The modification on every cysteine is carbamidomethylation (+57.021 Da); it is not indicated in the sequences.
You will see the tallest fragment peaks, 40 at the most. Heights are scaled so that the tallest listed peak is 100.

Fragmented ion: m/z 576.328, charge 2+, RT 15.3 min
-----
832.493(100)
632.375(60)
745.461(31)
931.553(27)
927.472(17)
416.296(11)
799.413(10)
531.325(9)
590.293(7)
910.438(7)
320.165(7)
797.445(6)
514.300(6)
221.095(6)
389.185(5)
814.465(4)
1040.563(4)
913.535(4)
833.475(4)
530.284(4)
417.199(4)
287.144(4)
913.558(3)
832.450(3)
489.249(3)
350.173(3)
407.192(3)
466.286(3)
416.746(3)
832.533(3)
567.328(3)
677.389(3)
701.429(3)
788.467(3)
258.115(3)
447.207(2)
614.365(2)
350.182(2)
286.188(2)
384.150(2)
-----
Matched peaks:
221.10 → b2
286.19 → y2-17
320.17 → b3
350.17 → internal-YVS
389.19 → b4-18
407.19 → b4
416.30 → y3
416.75 → y7^2
417.20 → internal-SITD
466.29 → y8^2
514.30 → y4-17
531.33 → y4
567.33 → parent-18^2
614.37 → y5-18
632.38 → y5
745.46 → y6
814.47 → y7-18
832.49 → y7
913.56 → y8-18
931.55 → y8
Rank 1: GYVSITDIKR
Match probability: 99%
Lower-ranked matches: none
Mods: none
Elemental formula: C51H86N14O16
Calculated mass: 1150.6346 Da
Matched intensity: 76%
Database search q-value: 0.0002
Measured neutral mass: 1150.641 Da
Order taken from the database: G1-Y2, I8-R10

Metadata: Proteins were digested with trypsin. Source instrument: timsTOF Pro.